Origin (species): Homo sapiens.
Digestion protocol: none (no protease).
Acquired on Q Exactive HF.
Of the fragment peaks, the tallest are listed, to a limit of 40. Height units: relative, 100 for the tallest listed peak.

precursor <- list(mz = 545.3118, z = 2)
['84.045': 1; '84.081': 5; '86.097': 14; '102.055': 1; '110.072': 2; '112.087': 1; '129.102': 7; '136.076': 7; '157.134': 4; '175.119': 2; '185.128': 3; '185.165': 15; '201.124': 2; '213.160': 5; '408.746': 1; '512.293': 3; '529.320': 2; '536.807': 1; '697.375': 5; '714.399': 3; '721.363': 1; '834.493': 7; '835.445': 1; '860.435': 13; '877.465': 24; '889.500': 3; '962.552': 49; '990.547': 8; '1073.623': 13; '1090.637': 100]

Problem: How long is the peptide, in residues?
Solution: 9 amino acid residues.

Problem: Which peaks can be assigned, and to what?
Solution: 84.045 immonium Q-NH3; 86.097 immonium L/I; 112.087 immonium R-NH3; 136.076 immonium Y; 175.119 y1; 185.165 a2; 213.160 b2; 512.293 y4-NH3; 529.320 y4; 697.375 y6-NH3; 714.399 y6; 860.435 y7-NH3; 877.465 y7; 990.547 y8

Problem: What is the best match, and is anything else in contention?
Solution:
- VIYGQPRTR	0.90
- IVYGQPRTR	0.10
More than one sequence is compatible with the scan.

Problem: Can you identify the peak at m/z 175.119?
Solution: m/z 175.119, ion y1, the last residue (R), charge 1+.